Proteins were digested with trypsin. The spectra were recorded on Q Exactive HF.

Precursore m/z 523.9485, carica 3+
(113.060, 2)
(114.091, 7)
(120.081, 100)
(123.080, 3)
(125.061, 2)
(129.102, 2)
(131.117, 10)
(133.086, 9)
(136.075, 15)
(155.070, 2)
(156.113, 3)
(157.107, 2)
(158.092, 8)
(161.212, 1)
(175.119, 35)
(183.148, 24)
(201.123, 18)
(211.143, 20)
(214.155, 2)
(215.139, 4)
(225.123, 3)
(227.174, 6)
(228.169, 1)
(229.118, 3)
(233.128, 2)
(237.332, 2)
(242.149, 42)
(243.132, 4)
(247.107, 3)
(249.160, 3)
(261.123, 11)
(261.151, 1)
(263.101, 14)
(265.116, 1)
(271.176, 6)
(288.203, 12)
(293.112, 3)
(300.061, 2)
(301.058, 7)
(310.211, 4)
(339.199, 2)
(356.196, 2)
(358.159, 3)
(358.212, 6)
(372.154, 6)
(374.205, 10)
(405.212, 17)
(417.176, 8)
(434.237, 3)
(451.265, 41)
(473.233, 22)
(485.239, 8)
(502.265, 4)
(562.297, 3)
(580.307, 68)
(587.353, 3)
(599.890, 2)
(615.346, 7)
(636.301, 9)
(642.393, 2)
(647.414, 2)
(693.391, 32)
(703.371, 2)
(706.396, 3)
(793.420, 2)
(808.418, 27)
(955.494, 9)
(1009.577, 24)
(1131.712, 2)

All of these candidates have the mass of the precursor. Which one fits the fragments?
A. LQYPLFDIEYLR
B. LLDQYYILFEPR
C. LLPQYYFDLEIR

A
Counting the matched b and y ions gives 11 for A, 2 for B and 5 for C.

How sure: confident
Assigned peaks: 175.119: y(1), 288.203: y(2), 451.265: y(3), 580.307: y(4), 693.391: y(5), 808.418: y(6), 955.494: y(7), 242.149: b(2), 405.212: b(3), 502.265: b(4), 615.346: b(5), 157.107: y(1)-H2O, 158.092: y(1)-NH3, 271.176: y(2)-NH3, 434.237: y(3)-NH3, 562.297: y(4)-H2O, 225.123: b(2)-NH3, 485.239: b(4)-NH3, 214.155: a(2), 587.353: a(5), 183.148: PL-CO internal, 201.123: DI-CO internal, 211.143: PL internal, 215.139: IE-CO internal, 229.118: DI internal, 233.128: YP-CO internal, 243.132: IE internal, 261.123: YP internal, 263.101: FD internal, 265.116: EY-CO internal, 293.112: EY internal, 358.159: DIE internal, 358.212: PLF internal, 374.205: YPL internal, 120.081: F immonium, 136.075: Y immonium